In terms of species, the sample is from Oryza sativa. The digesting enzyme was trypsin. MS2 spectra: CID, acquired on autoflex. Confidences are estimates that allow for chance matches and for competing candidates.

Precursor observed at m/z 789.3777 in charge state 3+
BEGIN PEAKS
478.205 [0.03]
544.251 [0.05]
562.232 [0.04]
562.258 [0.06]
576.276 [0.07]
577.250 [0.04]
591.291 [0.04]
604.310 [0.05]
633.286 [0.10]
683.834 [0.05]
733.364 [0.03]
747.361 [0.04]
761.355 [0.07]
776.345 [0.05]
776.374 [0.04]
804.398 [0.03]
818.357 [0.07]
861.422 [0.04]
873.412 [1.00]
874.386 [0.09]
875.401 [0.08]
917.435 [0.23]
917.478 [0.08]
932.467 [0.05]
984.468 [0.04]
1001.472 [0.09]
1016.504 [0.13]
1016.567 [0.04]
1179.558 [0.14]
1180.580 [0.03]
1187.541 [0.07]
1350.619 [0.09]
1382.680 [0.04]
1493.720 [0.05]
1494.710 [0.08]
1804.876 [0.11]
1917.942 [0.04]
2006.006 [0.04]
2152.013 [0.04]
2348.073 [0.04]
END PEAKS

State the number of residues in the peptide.
21 residues.

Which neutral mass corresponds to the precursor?
The m/z less the proton mass (1.00728), all multiplied by 3, is 2365.111 Da.

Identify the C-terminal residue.
K, lysine.

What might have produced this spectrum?
DVM(ox)SLAQGVVYWQPPEAAM(ox)NK - confident

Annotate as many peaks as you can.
{"873.412": "y8", "917.435": "b9", "1179.558": "b11", "1016.504": "b10", "1804.876": "y16", "633.286": "b6", "1001.472": "y9", "1350.619": "y11", "1187.541": "y10", "818.357": "b8", "761.355": "b7", "562.258": "b5", "1493.720": "b13", "544.251": "b5-H2O", "776.374": "y7", "1917.942": "y17", "2152.013": "y19", "478.205": "YWQ internal"}